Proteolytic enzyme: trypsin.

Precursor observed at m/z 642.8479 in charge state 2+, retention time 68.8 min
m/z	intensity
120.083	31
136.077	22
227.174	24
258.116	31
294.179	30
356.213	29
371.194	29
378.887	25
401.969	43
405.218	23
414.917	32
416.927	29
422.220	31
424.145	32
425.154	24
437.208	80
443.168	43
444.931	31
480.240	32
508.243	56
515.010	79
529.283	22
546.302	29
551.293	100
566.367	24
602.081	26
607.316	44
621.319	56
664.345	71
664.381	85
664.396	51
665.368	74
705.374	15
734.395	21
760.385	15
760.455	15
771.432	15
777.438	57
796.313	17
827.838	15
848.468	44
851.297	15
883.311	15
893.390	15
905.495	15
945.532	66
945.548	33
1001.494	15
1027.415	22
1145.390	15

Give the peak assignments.
y2+	294.179
y4+	551.293
y6+	777.438
y8+	945.548
b4+	437.208
b5+	508.243
b6+	621.319
b7+	734.395
y3-NH3+	405.218
int LEQ	371.194
immonium F	120.083

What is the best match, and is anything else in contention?
(-17.03)-QIDPALLEQFK
Probability: 95%
Could also be: none in contention

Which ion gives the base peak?
The annotation at m/z 551.293 is y4+, which stands for the last 4 residues (EQFK), charge 1+.

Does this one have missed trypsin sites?
Zero missed sites.

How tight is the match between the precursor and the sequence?
Calc. m/z 642.8454, error +4.0 ppm.

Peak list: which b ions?
b4, b5, b6 and b7.